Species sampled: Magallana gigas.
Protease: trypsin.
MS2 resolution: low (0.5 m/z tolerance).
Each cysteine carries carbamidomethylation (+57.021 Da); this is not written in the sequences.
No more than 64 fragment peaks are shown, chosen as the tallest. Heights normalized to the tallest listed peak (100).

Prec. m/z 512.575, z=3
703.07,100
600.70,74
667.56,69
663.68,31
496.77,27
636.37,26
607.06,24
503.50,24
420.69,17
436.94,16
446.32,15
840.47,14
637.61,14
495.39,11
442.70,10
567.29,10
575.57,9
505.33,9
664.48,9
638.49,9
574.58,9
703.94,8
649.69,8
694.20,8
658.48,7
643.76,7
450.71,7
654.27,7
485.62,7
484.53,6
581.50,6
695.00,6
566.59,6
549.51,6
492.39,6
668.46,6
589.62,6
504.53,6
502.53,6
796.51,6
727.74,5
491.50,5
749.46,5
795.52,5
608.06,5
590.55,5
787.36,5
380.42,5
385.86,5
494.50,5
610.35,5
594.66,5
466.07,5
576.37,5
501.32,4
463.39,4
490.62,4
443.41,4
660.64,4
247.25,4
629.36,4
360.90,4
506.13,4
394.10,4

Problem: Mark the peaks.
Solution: 505.33 y4 | 636.37 y5 | 749.46 y6 | 610.35 y10++ | 667.56 y11++ | 703.07 y12++ | 787.36 b7

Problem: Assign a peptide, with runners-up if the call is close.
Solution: MANAHDFIMNFPK
Confidence in the match: confident, 99%

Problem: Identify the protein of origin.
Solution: Multidrug resistance protein 1 (A0A8W8MIK6), residues 589 to 601 (other genes whose proteins hold it: 1).

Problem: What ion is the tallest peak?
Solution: The ion y12++ gives the peak at m/z 703.07; it corresponds to the last 12 residues (ANAHDFIMNFPK), charge 2+.

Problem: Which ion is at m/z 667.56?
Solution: Peak m/z 667.56 -> y11++: the last 11 residues (NAHDFIMNFPK), charge 2+.